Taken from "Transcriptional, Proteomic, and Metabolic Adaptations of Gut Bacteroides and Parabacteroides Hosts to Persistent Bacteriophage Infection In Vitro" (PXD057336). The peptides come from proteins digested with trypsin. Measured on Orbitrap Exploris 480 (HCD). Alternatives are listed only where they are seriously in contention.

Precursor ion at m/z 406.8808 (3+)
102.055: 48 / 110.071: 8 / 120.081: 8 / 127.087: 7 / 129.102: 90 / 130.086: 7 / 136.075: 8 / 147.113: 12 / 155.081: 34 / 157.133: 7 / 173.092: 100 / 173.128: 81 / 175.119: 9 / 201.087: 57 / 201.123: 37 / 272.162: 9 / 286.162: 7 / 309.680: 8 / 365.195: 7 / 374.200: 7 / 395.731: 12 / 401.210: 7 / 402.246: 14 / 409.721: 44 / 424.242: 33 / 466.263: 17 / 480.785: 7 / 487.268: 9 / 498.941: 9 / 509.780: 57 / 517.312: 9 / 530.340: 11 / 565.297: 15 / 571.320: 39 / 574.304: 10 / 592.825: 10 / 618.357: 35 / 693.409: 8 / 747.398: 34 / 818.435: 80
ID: AESLAETVRDK, 99%
Modifications: none
Formula: C50H87N15O20
Theoretical neutral mass: 1217.6252 Da
Cleavages seen: 8 of 10
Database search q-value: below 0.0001
Observed mass: 1217.621 Da
Stretches of unproven order: V8-D10
Assigned peaks: 173.092 = a2; 129.102 = y1-18; 173.128 = internal SL-28; 818.435 = y7; 201.087 = b2; 509.780 = y9^2+; 102.055 = E immonium; 409.721 = y7^2+; 201.123 = internal SL; 618.357 = y5; 747.398 = y6; 466.263 = y8^2+; 565.297 = y10-18^2+; 147.113 = y1; 574.304 = y10^2+; 272.162 = internal SLA; 517.312 = y4; 309.680 = y5^2+; 130.086 = y1-17; 374.200 = y6^2+; 365.195 = y6-18^2+